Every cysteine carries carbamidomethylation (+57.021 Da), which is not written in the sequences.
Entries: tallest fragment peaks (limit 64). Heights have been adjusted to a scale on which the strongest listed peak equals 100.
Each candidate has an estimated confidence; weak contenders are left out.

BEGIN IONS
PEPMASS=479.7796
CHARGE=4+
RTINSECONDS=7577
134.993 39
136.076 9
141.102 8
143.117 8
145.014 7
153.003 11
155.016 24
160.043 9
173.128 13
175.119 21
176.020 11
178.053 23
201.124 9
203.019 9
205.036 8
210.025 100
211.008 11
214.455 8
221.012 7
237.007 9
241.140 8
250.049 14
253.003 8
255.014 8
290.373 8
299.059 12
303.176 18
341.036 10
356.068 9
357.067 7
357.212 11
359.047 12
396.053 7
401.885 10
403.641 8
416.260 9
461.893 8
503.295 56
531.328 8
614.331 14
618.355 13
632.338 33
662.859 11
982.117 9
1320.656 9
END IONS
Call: LKDLAFLKNQLESLQR
How sure: good
Elemental formula: C86H146N24O25
Calculated mass: 1915.0891 Da
Precursor mass error: +0.1 ppm
Share of listed intensity explained: 25%
Cleavages seen: 6 of 15
Protein: SLC35A4 upstream open reading frame protein (SLC35A4, L0R6Q1)
Protein's organism: Homo sapiens
Precursor neutral mass: 1915.089 Da
Annotated peaks:
  175.12 y1
  303.18 y2
  416.26 y3
  503.30 y4
  632.34 y5
  357.21 b3
  614.33 y5-H2O

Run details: Organisms in this study: Homo sapiens and Mus musculus. Digestion protease: trypsin. The instrument in this experiment was Q Exactive.